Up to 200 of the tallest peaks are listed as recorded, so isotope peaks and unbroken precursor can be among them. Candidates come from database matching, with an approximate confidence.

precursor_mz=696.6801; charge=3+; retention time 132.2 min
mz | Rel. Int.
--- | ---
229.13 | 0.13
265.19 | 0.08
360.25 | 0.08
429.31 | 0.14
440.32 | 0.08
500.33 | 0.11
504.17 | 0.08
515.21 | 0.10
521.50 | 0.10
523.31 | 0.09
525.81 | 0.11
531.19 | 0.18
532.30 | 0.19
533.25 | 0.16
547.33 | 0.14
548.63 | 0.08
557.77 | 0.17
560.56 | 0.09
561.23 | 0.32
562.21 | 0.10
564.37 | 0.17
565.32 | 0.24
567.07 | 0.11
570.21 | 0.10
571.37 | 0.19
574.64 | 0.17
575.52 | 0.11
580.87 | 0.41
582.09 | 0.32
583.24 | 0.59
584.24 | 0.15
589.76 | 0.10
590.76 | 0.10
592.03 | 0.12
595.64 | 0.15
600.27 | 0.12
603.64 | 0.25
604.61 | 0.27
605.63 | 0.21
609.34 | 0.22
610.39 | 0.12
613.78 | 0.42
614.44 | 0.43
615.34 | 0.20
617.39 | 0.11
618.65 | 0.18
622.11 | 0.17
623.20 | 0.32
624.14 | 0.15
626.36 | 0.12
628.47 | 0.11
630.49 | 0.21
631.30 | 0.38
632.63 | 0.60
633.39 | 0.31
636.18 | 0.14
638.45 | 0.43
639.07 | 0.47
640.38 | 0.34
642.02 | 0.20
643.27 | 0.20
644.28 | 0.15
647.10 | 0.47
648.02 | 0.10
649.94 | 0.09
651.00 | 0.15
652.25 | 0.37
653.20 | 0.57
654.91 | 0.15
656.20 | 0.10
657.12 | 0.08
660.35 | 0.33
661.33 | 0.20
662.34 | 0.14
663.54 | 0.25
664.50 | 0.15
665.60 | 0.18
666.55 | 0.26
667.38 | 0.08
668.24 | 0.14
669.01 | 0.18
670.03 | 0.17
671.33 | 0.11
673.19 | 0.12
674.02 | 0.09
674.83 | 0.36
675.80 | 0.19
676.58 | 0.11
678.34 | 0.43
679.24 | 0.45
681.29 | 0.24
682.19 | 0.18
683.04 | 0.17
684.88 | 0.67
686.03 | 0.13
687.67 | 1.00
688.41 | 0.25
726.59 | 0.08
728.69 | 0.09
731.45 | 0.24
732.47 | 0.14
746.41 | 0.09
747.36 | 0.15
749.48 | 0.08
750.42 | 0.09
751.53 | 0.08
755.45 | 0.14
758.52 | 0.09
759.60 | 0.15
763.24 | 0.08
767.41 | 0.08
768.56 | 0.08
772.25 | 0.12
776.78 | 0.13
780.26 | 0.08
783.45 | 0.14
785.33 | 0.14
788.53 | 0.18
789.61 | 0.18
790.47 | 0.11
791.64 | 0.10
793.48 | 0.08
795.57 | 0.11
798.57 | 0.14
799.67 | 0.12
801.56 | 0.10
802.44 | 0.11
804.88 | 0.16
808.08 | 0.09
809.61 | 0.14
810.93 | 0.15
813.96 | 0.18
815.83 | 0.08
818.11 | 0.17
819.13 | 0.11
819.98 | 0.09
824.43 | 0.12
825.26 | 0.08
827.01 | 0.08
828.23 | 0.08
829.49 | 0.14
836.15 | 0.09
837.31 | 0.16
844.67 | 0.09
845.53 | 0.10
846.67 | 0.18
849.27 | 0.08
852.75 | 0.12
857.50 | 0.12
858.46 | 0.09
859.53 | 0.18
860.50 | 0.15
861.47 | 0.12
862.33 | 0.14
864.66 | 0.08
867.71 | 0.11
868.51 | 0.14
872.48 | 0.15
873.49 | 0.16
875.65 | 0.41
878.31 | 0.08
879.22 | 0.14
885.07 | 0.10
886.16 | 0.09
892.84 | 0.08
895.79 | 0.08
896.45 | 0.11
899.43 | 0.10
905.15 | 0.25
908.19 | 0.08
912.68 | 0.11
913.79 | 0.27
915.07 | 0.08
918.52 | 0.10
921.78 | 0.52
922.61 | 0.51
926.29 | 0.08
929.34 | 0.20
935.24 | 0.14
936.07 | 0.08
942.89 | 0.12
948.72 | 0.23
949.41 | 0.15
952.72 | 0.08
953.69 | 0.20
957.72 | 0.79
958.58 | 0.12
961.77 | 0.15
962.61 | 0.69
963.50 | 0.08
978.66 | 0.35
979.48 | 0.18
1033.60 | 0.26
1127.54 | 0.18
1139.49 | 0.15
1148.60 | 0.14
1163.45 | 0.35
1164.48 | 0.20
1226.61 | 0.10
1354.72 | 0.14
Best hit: SSPADITILLDGSASVGSHNF (90%)
Formula: C90H142N24O33 | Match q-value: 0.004 | Species: Homo sapiens | Stretches of unproven order: P3-A4, D5-I6, T7-I8, L9-A14, S18-F21
Annotated peaks: 440.32 (b5-18); 504.17 (y4); 561.23 (y5); 562.21 (y5+i); 571.37 (b6); 652.25 (y13^2); 660.35 (y6); 747.36 (y7); 759.60 (y15^2); 785.33 (b8); 864.66 (y17-18^2); 873.49 (y17^2); 957.72 (y19^2)

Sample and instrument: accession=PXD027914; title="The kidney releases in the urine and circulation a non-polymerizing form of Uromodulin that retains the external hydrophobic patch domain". Sample source (organism): Homo sapiens. Conditions of this sample: method: Orbitrap Fusion Lumos, chymotrypsin digest, CID. Protease: chymotrypsin. Frag. method: CID. Fragment tolerance: 0.5 m/z.